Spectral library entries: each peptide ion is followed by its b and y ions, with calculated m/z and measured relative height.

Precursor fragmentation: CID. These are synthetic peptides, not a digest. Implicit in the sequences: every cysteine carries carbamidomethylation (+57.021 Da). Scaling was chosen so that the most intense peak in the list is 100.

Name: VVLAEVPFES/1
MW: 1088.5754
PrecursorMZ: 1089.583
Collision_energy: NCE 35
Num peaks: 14
312.228 1 b3
382.161 1 y3
383.265 2 b4
479.214 46 y4
512.308 28 b5
578.282 12 y5
611.376 100 b6
707.325 3 y6
708.429 3 b7
778.362 3 y7
855.497 9 b8
891.446 7 y8
984.540 85 b9
990.514 1 y9

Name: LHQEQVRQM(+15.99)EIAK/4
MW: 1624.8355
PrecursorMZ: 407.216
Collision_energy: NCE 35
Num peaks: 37
147.113 6 y1
166.121 1 y3++
190.108 1 b3++
218.150 20 y2
230.642 1 y4++
251.150 13 b2
254.629 10 b4++
297.829 15 y7+++
297.831 15 b7+++
318.659 44 b5++
331.234 41 y3
340.518 10 b8+++
368.189 27 y6++
368.193 27 b6++
373.538 5 y9+++
379.209 9 b3
389.529 37 b9+++
416.552 1 y10+++
432.544 37 b10+++
446.239 55 y7++
446.243 55 b7++
459.238 13 y11+++
460.277 30 y4
470.238 5 b11+++
495.774 100 y8++
504.924 13 y12+++
508.251 12 b4
510.273 38 b8++
559.803 24 y9++
583.790 15 b9++
607.312 3 y5
624.324 1 y10++
636.310 10 b5
648.312 39 b10++
704.854 2 b11++
735.371 4 y6
735.378 4 b6

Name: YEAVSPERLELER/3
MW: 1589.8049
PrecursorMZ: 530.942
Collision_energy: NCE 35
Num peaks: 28
175.119 1 y1
209.126 1 y3++
273.648 1 y4++
293.113 13 b2
304.162 1 y2
364.150 4 b3
408.240 1 y6++
417.246 1 y3
463.219 3 b4
466.727 1 b8++
472.762 1 y7++
521.288 3 y8++
523.269 1 b9++
546.288 1 y4
550.251 1 b5
564.804 14 y9++
587.791 1 b10++
614.338 10 y10++
644.333 1 b11++
647.304 1 b6
649.857 100 y11++
659.372 1 y5
708.854 1 b12++
714.378 7 y12++
776.346 1 b7
815.473 1 y6
932.447 1 b8
1045.531 1 b9

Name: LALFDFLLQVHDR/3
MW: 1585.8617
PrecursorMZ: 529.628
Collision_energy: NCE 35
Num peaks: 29
175.119 3 y1
185.128 31 b2
214.106 1 y3++
263.640 1 y4++
290.146 2 y2
298.213 13 b3
327.670 2 y5++
384.212 7 y6++
427.205 5 y3
440.754 5 y7++
445.281 5 b4
514.288 21 y8++
526.273 1 y4
560.308 3 b5
571.801 37 y9++
645.336 100 y10++
654.332 4 y5
706.882 3 b12++
707.376 5 b6
737.396 85 y12++
767.416 3 y6
820.460 3 b7
880.500 1 y7
933.544 1 b8
1027.568 1 y8
1061.603 1 b9
1142.595 1 y9
1160.671 1 b10
1289.664 1 y10

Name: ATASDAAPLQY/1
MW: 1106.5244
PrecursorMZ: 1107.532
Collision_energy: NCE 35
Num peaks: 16
310.140 1 y2
331.161 1 b4
423.224 1 y3
446.188 1 b5
517.225 1 b6
520.277 100 y4
588.262 8 b7
591.314 15 y5
662.351 2 y6
685.315 1 b8
777.378 1 y7
798.399 8 b9
864.410 3 y8
926.458 33 b10
935.447 2 y9
1036.495 1 y10

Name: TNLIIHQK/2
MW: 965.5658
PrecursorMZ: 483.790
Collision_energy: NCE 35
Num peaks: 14
147.113 2 y1
216.098 70 b2
275.171 18 y2
329.182 60 b3
410.737 1 b7++
412.230 42 y3
442.266 25 b4
525.314 100 y4
555.350 8 b5
638.398 100 y5
692.409 28 b6
751.482 77 y6
820.468 10 b7
865.525 2 y7